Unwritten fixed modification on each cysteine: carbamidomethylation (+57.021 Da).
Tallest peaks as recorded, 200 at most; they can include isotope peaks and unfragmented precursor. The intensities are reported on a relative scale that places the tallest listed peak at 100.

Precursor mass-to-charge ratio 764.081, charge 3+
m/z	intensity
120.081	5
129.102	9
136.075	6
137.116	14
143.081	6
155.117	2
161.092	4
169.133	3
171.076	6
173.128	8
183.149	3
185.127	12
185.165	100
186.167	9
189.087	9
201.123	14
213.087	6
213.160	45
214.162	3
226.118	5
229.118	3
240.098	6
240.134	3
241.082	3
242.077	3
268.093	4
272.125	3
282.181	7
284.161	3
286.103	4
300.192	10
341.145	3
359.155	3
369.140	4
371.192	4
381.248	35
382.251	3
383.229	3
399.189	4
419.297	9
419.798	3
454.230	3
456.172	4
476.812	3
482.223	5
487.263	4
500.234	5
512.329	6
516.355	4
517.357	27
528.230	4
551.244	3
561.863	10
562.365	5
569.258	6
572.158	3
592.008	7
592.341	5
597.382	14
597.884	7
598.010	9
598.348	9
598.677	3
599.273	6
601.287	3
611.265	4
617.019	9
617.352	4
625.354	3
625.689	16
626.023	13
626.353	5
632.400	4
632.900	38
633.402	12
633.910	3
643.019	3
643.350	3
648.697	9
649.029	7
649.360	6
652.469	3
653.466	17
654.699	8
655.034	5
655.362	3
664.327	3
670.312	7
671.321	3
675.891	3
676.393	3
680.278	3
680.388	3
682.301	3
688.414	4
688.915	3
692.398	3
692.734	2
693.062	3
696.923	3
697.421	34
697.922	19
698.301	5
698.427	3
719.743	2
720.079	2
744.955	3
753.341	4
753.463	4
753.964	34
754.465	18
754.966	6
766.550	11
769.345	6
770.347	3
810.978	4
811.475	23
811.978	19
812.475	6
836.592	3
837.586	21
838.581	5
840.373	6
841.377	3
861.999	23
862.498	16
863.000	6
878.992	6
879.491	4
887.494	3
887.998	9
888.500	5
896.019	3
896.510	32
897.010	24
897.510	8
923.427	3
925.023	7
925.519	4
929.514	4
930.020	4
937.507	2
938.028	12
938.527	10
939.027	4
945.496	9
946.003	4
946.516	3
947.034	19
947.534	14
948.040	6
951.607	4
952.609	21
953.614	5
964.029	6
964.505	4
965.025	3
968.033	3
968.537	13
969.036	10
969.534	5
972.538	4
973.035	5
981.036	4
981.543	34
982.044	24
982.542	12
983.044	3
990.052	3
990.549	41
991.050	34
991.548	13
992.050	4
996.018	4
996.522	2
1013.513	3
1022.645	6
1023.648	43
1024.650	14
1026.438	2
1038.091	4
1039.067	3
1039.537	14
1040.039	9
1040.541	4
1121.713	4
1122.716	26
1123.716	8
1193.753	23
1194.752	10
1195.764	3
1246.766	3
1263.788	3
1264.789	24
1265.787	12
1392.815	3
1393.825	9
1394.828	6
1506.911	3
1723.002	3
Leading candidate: VLSTS(+79.97)TDLEAAVADALK(+8.01)K(+8.01)PVR(+10.01)
Chance of being right: 95%
Modified residues: phosphorylation on S5, a heavy SILAC label on K17, a heavy SILAC label on K18 and a heavy SILAC label on R21
Elemental formula: C77[13C]18H167N18[15N]8O35P
Bonds covered: 18 of 20
Source protein: CLIP-associating protein 1 (CLASP1, Q7Z460)
Taxon: Homo sapiens
Order taken from the database: V1-L2, P19-V20
Identified fragments:
m/z 185.127: y1+
m/z 381.248: y3+
m/z 517.357: y4+
m/z 653.466: y5+
m/z 766.550: y6+
m/z 837.586: y7+
m/z 419.297: y7++
m/z 952.609: y8+
m/z 476.812: y8++
m/z 1023.648: y9+
m/z 512.329: y9++
m/z 1122.716: y10+
m/z 561.863: y10++
m/z 1193.753: y11+
m/z 597.382: y11++
m/z 1264.789: y12+
m/z 632.900: y12++
m/z 1393.825: y13+
m/z 697.421: y13++
m/z 1506.911: y14+
m/z 753.964: y14++
m/z 811.475: y15++
m/z 1723.002: y16+
m/z 861.999: y16++
m/z 945.496: y17++
m/z 996.018: y18++
m/z 1039.537: y19++
m/z 213.160: b2+
m/z 300.192: b3+
m/z 1026.438: b9+
m/z 688.414: y13-H2O++
m/z 744.955: y14-H2O++
m/z 896.510: y17-H3PO4++
m/z 947.034: y18-H3PO4++
m/z 990.549: y19-H3PO4++
m/z 282.181: b3-H2O+
m/z 383.229: b4-H2O+
m/z 185.165: a2+
m/z 143.081: internal AA
m/z 161.092: internal ST-CO
m/z 171.076: internal ST-H2O
m/z 173.128: internal LS-CO
m/z 189.087: internal ST
m/z 201.123: internal LS
m/z 229.118: internal DL
m/z 272.125: internal EAA
m/z 371.192: internal EAAV
m/z 186.167: a2+ iso1
m/z 214.162: b2+ iso1
m/z 382.251: y3+ iso1
m/z 419.798: y7++ iso1
m/z 562.365: y10++ iso1
m/z 597.884: y11++ iso1
m/z 633.402: y12++ iso1
m/z 633.910: y12++ iso2
m/z 688.915: y13-H2O++ iso1
m/z 697.922: y13++ iso1
m/z 698.427: y13++ iso2
m/z 754.465: y14++ iso1
m/z 754.966: y14++ iso2
m/z 811.978: y15++ iso1
m/z 812.475: y15++ iso2
m/z 838.581: y7+ iso1
m/z 862.498: y16++ iso1
m/z 863.000: y16++ iso2
m/z 897.010: y17-H3PO4++ iso1
m/z 897.510: y17-H3PO4++ iso2
m/z 946.003: y17++ iso1
m/z 946.516: y17++ iso2
m/z 947.534: y18-H3PO4++ iso1
m/z 948.040: y18-H3PO4++ iso2
m/z 953.614: y8+ iso1
m/z 991.050: y19-H3PO4++ iso1
m/z 991.548: y19-H3PO4++ iso2
m/z 992.050: y19-H3PO4++ iso3
m/z 996.522: y18++ iso1
m/z 1024.650: y9+ iso1
m/z 1040.039: y19++ iso1
m/z 1040.541: y19++ iso2
m/z 1123.716: y10+ iso1
m/z 1194.752: y11+ iso1
m/z 1195.764: y11+ iso2
m/z 1265.787: y12+ iso1
m/z 1394.828: y13+ iso1

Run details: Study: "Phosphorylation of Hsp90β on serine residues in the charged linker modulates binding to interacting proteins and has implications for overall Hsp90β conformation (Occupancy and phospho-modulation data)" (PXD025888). Sample: Homo sapiens. The mass spectrometer was Orbitrap Fusion.